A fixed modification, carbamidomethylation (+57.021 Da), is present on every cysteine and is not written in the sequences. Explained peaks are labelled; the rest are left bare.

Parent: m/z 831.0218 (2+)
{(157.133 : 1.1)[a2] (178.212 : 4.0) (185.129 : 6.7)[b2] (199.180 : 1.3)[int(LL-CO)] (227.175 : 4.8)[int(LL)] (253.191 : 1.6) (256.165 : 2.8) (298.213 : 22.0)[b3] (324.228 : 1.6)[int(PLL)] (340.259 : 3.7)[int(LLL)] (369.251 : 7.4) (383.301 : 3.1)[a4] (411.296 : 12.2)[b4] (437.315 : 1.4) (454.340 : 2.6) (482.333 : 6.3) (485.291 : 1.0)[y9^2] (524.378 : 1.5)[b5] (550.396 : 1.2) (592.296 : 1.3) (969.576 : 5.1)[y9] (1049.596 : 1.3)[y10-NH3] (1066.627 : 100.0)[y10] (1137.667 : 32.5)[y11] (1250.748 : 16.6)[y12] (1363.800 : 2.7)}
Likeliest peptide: ALLLLAPPLLTLAGER
Assignment confidence: fairly confident, 90%
Not ruled out: -
Modifications: none; Precursor mass error: +0.2 ppm; Share of listed intensity explained: 87%; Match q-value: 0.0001; From protein: Uncharacterized protein LOC113495910 (LOC113495910, A0A7E5VR09); Species: Trichoplusia ni; Precursor neutral mass: 1660.029 Da; Order not shown by the fragments: A1-L2, P8-R16

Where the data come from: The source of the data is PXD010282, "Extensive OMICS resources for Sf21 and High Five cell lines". Species in the dataset: Spodoptera frugiperda and Trichoplusia ni. Experimental condition: strain: High Five; material: cells; extract: tryptic peptides, high pH reversed-phase prefractionated; method: MaxQuant Andromeda peak list, HCD FTMS. The peptides result from digestion with trypsin. Charge deconvolution was applied to those fragments whose charge was readable.